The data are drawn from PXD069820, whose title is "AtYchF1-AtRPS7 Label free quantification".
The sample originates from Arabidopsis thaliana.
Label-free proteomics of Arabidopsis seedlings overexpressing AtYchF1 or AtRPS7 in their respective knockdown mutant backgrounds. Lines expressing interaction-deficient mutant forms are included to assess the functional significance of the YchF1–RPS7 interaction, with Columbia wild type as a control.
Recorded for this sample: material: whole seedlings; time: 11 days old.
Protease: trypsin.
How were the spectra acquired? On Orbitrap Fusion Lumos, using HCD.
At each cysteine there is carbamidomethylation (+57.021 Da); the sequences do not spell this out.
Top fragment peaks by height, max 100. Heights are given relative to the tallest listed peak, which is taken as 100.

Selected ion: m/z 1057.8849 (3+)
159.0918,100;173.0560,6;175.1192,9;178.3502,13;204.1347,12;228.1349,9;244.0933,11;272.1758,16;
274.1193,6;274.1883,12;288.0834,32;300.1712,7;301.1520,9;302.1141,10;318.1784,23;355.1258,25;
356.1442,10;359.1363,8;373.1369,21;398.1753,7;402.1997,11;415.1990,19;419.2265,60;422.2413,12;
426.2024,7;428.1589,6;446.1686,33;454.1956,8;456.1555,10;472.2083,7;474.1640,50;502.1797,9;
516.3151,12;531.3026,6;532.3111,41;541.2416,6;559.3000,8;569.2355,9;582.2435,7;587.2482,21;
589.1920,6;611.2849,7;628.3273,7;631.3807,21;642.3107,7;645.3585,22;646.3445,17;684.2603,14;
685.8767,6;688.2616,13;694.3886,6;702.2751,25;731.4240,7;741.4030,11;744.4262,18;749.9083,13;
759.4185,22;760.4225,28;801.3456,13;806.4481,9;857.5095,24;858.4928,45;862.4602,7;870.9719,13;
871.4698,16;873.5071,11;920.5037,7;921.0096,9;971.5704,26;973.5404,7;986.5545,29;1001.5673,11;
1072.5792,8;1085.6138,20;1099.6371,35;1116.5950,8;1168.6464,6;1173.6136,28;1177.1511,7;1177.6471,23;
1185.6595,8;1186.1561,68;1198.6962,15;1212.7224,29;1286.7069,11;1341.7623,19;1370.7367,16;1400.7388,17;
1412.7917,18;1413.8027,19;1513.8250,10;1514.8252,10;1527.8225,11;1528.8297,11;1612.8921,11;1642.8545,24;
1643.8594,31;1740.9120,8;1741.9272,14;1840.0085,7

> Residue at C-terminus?
Lysine, symbol K.

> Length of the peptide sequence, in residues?
29 residues.

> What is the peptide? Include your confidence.
DGDWIDVPPLNHSIVINLGDQLEVITNGK, 0.99

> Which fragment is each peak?
159.0918 -> imm. W, 173.0560 -> b2, 204.1347 -> y2, 228.1349 -> internal LN, 244.0933 -> internal DQ, 272.1758 -> internal WI-CO, 274.1193 -> internal DW-CO, 288.0834 -> b3, 300.1712 -> internal WI, 301.1520 -> y3-NH3, 302.1141 -> internal DW, 318.1784 -> y3, 359.1363 -> internal GDW, 402.1997 -> y4-NH3, 415.1990 -> internal DWI, 419.2265 -> y4, 422.2413 -> internal PPLN, 446.1686 -> a4, 456.1555 -> b4-H2O, 474.1640 -> b4, 532.3111 -> y5, 559.3000 -> internal PPLNH, 569.2355 -> b5-H2O, 587.2482 -> b5, 631.3807 -> y6, 684.2603 -> b6-H2O, 702.2751 -> b6, 760.4225 -> y7, 801.3456 -> b7, 873.5071 -> y8, 1001.5673 -> y9, 1116.5950 -> y10, 1173.6136 -> y11, 1177.1511 -> y22-H2O^2, 1177.6471 -> y22-NH3^2, 1186.1561 -> y22^2, 1286.7069 -> y12, 1400.7388 -> y13, 1513.8250 -> y14, 1514.8252 -> y14 13C, 1612.8921 -> y15
Probable second peptide in the scan: EDQVDDAELLELVELEVR [z=2] - 175.1192 -> y1, 274.1883 -> y2, 373.1369 -> b3, 472.2083 -> b4, 516.3151 -> y4, 645.3585 -> y5, 744.4262 -> y6, 857.5095 -> y7, 986.5545 -> y8, 1099.6371 -> y9, 1212.7224 -> y10, 1341.7623 -> y11, 1527.8225 -> y13, 1642.8545 -> y14, 1741.9272 -> y15